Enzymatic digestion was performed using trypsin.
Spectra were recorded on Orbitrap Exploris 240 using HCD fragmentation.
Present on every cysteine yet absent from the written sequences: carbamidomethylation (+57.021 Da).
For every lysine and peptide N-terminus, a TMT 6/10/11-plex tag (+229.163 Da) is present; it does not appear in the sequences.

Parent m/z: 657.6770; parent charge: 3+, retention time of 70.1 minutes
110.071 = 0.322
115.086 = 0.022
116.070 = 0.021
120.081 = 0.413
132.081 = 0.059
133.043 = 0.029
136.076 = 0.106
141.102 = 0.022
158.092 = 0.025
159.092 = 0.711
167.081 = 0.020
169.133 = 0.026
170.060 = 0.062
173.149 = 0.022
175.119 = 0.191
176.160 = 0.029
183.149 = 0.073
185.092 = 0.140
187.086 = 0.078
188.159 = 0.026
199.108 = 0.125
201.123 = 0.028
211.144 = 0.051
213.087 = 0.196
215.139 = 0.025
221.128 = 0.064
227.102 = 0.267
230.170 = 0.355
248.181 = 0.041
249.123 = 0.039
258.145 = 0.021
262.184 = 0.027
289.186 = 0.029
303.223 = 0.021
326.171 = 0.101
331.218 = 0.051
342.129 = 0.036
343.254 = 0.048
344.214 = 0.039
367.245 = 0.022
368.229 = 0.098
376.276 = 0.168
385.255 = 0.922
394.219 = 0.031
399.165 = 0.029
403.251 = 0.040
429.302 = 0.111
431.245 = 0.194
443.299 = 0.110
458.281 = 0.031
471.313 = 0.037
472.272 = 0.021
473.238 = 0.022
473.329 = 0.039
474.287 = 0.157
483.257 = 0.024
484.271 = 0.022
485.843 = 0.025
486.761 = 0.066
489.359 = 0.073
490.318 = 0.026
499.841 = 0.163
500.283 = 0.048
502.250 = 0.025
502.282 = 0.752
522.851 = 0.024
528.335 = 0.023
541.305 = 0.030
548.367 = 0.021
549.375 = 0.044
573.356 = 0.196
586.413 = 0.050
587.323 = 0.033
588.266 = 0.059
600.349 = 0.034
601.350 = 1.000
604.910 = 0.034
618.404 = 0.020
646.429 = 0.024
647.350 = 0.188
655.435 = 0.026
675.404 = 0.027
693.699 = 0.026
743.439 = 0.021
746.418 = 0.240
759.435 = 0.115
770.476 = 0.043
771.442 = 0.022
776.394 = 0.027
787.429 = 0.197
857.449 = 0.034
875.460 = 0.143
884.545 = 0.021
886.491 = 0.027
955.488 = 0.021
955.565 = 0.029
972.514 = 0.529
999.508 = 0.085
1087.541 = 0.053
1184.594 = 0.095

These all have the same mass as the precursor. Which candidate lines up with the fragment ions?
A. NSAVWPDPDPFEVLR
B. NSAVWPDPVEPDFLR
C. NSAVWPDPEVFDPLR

(C)

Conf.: 0.99
Identified fragments: 175.119: y1; 385.255: y3; 500.283: y4; 647.350: y5; 746.418: y6; 875.460: y7; 972.514: y8; 486.761: y8^2; 1087.541: y9; 1184.594: y10; 344.214: b1; 431.245: b2; 502.282: b3; 601.350: b4; 787.429: b5; 999.508: b7; 158.092: y1-NH3; 367.245: y3-H2O; 368.229: y3-NH3; 483.257: y4-NH3; 857.449: y7-H2O; 955.488: y8-NH3; 484.271: b3-H2O; 403.251: a2; 474.287: a3; 573.356: a4; 759.435: a5; 183.149: PL-CO internal; 185.092: PD-CO internal; 199.108: PE-CO internal; 211.144: PL internal; 213.087: PD internal; 227.102: PE internal; 258.145: SAV internal; 326.171: PEV internal; 342.129: DPE internal; 399.165: WPD internal; 473.238: PEVF internal; 588.266: PEVFD internal; 120.081: immonium F; 159.092: immonium W; 230.170: tag ion